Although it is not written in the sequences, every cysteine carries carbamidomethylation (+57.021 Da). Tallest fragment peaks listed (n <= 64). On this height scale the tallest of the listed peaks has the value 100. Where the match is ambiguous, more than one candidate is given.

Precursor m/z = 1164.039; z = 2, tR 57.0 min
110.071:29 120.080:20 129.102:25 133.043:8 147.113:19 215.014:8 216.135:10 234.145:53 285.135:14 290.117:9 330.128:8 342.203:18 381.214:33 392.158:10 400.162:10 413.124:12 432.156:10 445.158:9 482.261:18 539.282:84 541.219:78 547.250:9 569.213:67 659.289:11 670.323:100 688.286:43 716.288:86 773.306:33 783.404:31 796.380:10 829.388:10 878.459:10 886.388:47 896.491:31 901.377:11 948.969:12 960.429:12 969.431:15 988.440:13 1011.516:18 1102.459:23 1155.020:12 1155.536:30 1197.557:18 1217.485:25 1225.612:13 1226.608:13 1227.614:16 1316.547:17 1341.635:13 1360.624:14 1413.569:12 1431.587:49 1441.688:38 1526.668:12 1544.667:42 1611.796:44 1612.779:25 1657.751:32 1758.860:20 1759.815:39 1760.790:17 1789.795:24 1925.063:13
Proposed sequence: GVCDHFGLTDDVDLIMGTFSK
ID confidence: very strong
Could also be: none
Formula: C101H155N25O34S2; Matched intensity: 81%; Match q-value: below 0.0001; Neutral mass: 2326.063 Da; Order not shown by the fragments: G1-D4, T9-D10
Marked peaks:
110.071 29 imm H
120.080 20 imm F
129.102 25 a2
133.043 8 imm C(cam)
147.113 19 y1
215.014 8 ?
216.135 10 y2-H2O
234.145 53 y2
285.135 14 int(HF)
290.117 9 int(MGT)
330.128 8 int(DDV)
342.203 18 int(DLI)
381.214 33 y3
392.158 10 ?
400.162 10 int(DHF)
413.124 12 int(CDH)
432.156 10 b4
445.158 9 int(DDVD)
482.261 18 y4
539.282 84 y5
541.219 78 a5
547.250 9 ?
569.213 67 b5
659.289 11 ?
670.323 100 y6
688.286 43 a6
716.288 86 b6
773.306 33 b7
783.404 31 y7
796.380 10 ?
829.388 10 b15²⁺
878.459 10 ?
886.388 47 b8
896.491 31 y8
901.377 11 ?
948.969 12 ?
960.429 12 ?
969.431 15 b9-H2O
988.440 13 ?
1011.516 18 y9
1102.459 23 b10
1155.020 12 ?
1155.536 30 ?
1197.557 18 ?
1217.485 25 b11
1225.612 13 y11
1226.608 13 y11+i
1227.614 16 y11+2i
1316.547 17 b12
1341.635 13 ?
1360.624 14 ?
1413.569 12 b13-H2O
1431.587 49 b13
1441.688 38 y13
1526.668 12 b14-H2O
1544.667 42 b14
1611.796 44 y15
1612.779 25 ?
1657.751 32 b15
1758.860 20 y16
1759.815 39 ?
1760.790 17 ?
1789.795 24 ?
1925.063 13 ?

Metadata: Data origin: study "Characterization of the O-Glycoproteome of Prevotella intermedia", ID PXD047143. Source organism: Prevotella intermedia ATCC 25611 = DSM 20706. Sample details: strain: ATCC 25611. The protein sample was treated with trypsin for digestion. Acquisition instrument: Orbitrap Fusion Lumos.